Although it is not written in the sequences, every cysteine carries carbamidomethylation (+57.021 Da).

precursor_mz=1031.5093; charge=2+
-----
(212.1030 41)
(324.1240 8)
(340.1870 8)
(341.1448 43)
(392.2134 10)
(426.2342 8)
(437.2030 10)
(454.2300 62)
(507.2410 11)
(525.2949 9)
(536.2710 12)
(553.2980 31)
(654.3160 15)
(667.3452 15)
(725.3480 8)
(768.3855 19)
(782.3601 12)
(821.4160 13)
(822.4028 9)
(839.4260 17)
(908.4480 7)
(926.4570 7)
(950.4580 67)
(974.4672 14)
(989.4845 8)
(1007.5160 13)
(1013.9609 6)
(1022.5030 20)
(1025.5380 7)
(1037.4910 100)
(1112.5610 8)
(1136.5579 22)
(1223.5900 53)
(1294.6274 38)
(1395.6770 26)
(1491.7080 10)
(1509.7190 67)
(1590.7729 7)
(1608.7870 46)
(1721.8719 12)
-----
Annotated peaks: y4 (392.21) | y5 (507.24) | y6 (654.32) | y7 (725.35) | y10 (950.46) | y11 (1037.49) | y12 (1136.56) | y13 (1223.59) | y14 (1294.63) | y15 (1395.68) | y16 (1509.72) | y17 (1608.79) | y18 (1721.87) | b2 (212.10) | b3 (341.14) | b4 (454.23) | b5 (553.30) | b6 (667.35) | b7 (768.39) | b8 (839.43) | b9 (926.46) | b11 (1112.56) | y16-H2O (1491.71) | y17-H2O (1590.77) | b4-NH3 (437.20) | b5-NH3 (536.27) | b8-H2O (821.42) | b8-NH3 (822.40) | b9-H2O (908.45) | b10-H2O (1007.52) | a4 (426.23) | precursor-H2O^2+ (1022.50) | internal-PEI (340.19)
Likeliest peptide: NPEIVNTASVSPAGAFDASSK
Confidence in the match: almost certain, 99%
Molecular formula: C88H140N24O33 | Calculated monoisotopic mass: 2061.0015 Da | Mass error: +1.3 ppm | Bonds covered: 14 of 20 | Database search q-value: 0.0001 | Source protein: Eukaryotic porin protein (TGME49_263300, A0A125YUK0) | Protein positions: 35-55 | Taxon: Toxoplasma gondii | Observed mass: 2061.004 Da

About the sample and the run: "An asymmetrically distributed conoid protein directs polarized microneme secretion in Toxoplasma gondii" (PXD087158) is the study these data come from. The biological source of the sample is Toxoplasma gondii ME49. Sample details: extract: streptavidin enrichment of biotinylated proteins, in-gel tryptic digest. Digestion of the proteins employed trypsin.